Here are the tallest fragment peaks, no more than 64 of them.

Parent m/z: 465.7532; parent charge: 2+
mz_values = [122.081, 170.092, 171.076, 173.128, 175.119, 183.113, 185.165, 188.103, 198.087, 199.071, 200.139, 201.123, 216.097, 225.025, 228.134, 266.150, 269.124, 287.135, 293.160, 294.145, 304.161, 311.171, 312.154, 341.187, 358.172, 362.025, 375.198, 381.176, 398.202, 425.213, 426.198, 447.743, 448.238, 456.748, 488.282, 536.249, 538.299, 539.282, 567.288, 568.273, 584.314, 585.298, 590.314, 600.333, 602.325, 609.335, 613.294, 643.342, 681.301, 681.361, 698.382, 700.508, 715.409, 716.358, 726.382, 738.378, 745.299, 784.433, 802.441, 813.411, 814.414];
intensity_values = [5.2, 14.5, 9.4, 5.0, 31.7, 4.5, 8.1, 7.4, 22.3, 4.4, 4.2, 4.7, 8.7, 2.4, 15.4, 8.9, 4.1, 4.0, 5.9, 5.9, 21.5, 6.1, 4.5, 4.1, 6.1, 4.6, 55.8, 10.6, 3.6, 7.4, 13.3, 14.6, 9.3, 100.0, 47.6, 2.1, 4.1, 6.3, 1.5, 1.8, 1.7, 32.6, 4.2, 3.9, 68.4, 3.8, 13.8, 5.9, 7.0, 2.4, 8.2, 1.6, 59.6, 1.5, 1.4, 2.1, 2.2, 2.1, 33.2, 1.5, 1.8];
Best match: QSLNLAER, 99%
Mods: none
Theoretical neutral mass: 929.4930 Da
Precursor mass error: -1.3 ppm
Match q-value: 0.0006
Source protein: Uncharacterized protein (SS50377_16167, V6LH53)
Identified fragments:
175.119 → y1
304.161 → y2
375.198 → y3
488.282 → y4
602.325 → y5
715.409 → y6
802.441 → y7
216.097 → b2
287.135 → y2-NH3
358.172 → y3-NH3
584.314 → y5-H2O
585.298 → y5-NH3
698.382 → y6-NH3
784.433 → y7-H2O
198.087 → b2-H2O
199.071 → b2-NH3
311.171 → b3-H2O
312.154 → b3-NH3
425.213 → b4-H2O
426.198 → b4-NH3
538.299 → b5-H2O
539.282 → b5-NH3
609.335 → b6-H2O
738.378 → b7-H2O
188.103 → a2
456.748 → parent-H2O++
173.128 → internal SL-CO
183.113 → internal SL-H2O
200.139 → internal LN-CO
201.123 → internal SL
228.134 → internal LN

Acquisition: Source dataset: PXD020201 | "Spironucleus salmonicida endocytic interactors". Species of origin: Spironucleus salmonicida. Conditions of this sample: extract: native anti-HA co-immunoprecipitation eluate. Proteolysis: trypsin. The data come from Orbitrap Fusion Lumos.